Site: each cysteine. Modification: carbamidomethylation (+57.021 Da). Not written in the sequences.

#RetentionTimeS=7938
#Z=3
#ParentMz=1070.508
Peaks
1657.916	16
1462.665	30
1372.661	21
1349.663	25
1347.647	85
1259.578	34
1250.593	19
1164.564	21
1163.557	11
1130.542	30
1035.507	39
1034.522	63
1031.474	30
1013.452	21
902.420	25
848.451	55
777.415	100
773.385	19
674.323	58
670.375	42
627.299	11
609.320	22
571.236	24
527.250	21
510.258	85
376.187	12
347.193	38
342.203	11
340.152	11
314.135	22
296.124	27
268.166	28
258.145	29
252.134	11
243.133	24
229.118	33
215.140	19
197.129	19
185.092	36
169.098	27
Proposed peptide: ELDPATEQFVELVEFDPSEGEAPAVYAEK
Posterior probability: 99%
Also possible: none in contention
Formula: C144H213N31O52; Theoretical neutral mass: 3208.4976 Da; Matched intensity: 83%; Bonds covered: 16 of 28; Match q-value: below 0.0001; From protein: Endolytic murein transglycosylase (mltG, Q5LR61); Residues: 130-158; Organism: Ruegeria pomeroyi; Stretches of unproven order: E1-L2, D3-T6, E7-F9, V13-F15, G20-E21, P23-A24, A27-K29
Labelled peaks: int(PA) (169.098) | int(PS) (185.092) | a2 (215.140) | int(LD) (229.118) | b2 (243.133) | y2-H2O (258.145) | int(PAV) (268.166) | int(PSE-H2O) (296.124) | int(PSE) (314.135) | b3-H2O (340.152) | int(VEL) (342.203) | y3 (347.193) | int(FVE) (376.187) | y4 (510.258) | int(PATEQ) (527.250) | int(PSEGEA) (571.236) | y5 (609.320) | b6 (627.299) | y13++ (674.323) | y7 (777.415) | y8 (848.451) | b9-H2O (1013.452) | b9 (1031.474) | y10 (1034.522) | b10 (1130.542) | y11 (1163.557) | y12 (1250.593) | b11 (1259.578) | y13 (1347.647) | b12 (1372.661) | y14 (1462.665)

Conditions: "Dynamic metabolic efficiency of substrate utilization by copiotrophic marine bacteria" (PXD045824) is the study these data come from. Species in the dataset: Alteromonas macleodii and Ruegeria pomeroyi DSS-3. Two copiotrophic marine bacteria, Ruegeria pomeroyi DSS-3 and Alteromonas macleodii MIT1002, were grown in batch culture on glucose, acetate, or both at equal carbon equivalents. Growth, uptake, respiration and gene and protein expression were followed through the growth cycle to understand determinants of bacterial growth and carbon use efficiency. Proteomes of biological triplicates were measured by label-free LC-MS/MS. Conditions of this sample: strain: DSS-3; material: cells; medium: acetate. Digest: trypsin. Spectra were acquired on Orbitrap Fusion.